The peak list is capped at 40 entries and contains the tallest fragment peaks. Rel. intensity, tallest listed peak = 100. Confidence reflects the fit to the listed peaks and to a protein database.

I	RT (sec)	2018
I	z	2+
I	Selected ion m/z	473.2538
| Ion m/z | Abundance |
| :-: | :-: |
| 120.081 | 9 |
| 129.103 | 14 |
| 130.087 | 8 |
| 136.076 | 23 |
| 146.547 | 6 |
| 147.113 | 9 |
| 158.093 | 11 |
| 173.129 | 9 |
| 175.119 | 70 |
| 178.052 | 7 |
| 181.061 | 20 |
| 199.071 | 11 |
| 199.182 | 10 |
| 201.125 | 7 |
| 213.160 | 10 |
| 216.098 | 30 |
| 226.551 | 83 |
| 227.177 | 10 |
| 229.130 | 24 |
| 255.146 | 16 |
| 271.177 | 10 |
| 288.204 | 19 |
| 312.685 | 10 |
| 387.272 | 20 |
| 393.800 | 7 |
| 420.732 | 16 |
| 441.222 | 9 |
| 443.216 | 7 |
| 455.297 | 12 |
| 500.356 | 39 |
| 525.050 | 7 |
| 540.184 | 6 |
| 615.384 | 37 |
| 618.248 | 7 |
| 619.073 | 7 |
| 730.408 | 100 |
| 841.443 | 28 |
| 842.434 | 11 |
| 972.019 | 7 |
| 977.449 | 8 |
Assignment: SQDDLVLR (99%)
Theoretical neutral mass: 944.4927 Da
Share of listed intensity explained: 54%
Protein: Polyketide synthase (pks3, S8FKI3)
Position in protein: 1608-1615
Precursor neutral mass: 944.493 Da
Identified fragments: 158.093 = y1-NH3, 175.119 = y1, 199.071 = b2-NH3, 213.160 = internal LV, 216.098 = b2, 271.177 = y2-NH3, 288.204 = y2, 387.272 = y3, 420.732 = y7-H2O++, 443.216 = internal DDLV, 500.356 = y4, 615.384 = y5, 730.408 = y6, 841.443 = y7-NH3

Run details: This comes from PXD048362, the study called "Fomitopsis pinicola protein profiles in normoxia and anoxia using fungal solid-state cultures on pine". The sample was taken from Fomitopsis pinicola. Proteins run briefly into SDS-PAGE, excised as a single band, trypsin digested; peptides analysed by LC-MS/MS on an Orbitrap (Q-Exactive HF / Exploris 480). Cleavage enzyme: trypsin. Instrument = Orbitrap Exploris 480.